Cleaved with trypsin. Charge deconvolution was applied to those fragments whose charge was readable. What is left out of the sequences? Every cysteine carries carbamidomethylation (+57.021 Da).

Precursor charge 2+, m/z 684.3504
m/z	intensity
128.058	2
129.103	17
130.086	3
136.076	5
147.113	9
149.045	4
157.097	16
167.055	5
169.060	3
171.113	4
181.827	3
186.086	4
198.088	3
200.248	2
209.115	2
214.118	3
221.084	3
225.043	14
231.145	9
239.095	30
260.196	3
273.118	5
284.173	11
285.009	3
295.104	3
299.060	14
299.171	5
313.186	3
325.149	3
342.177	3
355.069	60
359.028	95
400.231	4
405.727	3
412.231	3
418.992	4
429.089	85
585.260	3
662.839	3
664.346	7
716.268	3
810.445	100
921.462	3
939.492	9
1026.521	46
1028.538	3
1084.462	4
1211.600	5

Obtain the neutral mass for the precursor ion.
Multiplying (m/z − 1.00728) by 2 gives a neutral mass of 1366.686 Da.

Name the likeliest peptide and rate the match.
* [Carbamyl]-LGQSEPTSLQHK [0.85]

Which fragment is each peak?
  129.10 a(1)
  130.09 y(1)-NH3
  147.11 y(1)
  157.10 b(1)
  214.12 b(2)
  273.12 int GQS
  284.17 y(2)
  325.15 b(3)-NH3
  342.18 b(3)
  405.73 y(7)²⁺
  412.23 y(3)
  664.35 int PTSLQH
  810.45 y(7)
  939.49 y(8)
  1026.52 y(9)
  1211.60 y(11)

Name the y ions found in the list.
y1, y2, y3, y7, y8, y9 and y11.